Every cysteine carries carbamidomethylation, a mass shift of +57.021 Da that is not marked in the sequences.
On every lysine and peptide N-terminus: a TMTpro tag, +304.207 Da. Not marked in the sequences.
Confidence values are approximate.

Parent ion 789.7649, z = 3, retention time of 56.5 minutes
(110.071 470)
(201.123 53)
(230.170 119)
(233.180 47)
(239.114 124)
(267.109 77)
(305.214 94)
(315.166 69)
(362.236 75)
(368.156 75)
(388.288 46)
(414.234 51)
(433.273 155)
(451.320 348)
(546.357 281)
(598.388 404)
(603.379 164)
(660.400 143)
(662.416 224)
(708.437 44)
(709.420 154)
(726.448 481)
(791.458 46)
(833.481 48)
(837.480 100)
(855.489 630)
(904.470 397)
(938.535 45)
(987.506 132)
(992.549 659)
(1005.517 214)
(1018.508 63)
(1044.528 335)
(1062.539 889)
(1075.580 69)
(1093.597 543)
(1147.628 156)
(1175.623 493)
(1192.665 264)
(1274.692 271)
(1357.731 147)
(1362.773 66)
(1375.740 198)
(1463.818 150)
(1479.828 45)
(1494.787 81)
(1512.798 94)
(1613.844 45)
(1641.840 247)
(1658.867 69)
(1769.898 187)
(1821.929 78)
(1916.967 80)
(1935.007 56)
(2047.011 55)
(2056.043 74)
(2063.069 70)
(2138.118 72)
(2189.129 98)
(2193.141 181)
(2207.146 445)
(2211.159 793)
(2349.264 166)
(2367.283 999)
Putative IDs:
* GALGGEDTGIVTHEQFK | 99%
Modified residues: only the fixed ones | Matched intensity: 79% | Backbone bonds with an ion: 15 of 16 | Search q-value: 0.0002 | Protein's organism: Rattus norvegicus | Neutral mass: 2366.273 Da | Residues whose order the peaks leave open: E6-D7
Ions assigned: 2367.283 (precursor), 1062.539 (b9), 992.549 (y5), 855.489 (y4), 1093.597 (y6), 1175.623 (b10), 726.448 (y3), 110.071 (imm H), 598.388 (y2), 904.470 (b7), 451.320 (y1), 1044.528 (b9-H2O), 546.357 (b3), 1274.692 (b11), 1192.665 (y7), 1641.840 (b14), 1005.517 (b8), 1375.740 (b12), 1769.898 (b15), 603.379 (b4), 1147.628 (a10), 433.273 (b2), 709.420 (y3-NH3), 1463.818 (y10), 1357.731 (b12-H2O), 660.400 (b5), 987.506 (b8-H2O), 239.114 (internal-TH), 837.480 (y4-H2O), 1512.798 (b13), 305.214 (tag ion), 1494.787 (b13-H2O), 1916.967 (b16), 1821.929 (y14), 267.109 (internal-HE), 362.236 (b1), 368.156 (internal-THE), 1075.580 (y6-H2O), 1362.773 (y9), 1935.007 (y15), 201.123 (internal-VT), 1613.844 (a14), 708.437 (y3-H2O)

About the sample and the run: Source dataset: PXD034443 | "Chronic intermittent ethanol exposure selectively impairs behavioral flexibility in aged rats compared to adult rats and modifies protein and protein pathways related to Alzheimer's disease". Taxon: Rattus norvegicus. Recorded for this sample: material: hippocampus; time: young adult (8 weeks old at start); tmt mix: ethanol gavage and water gavage rats; fraction: 21. enzyme=trypsin. Recorded on Q Exactive HF.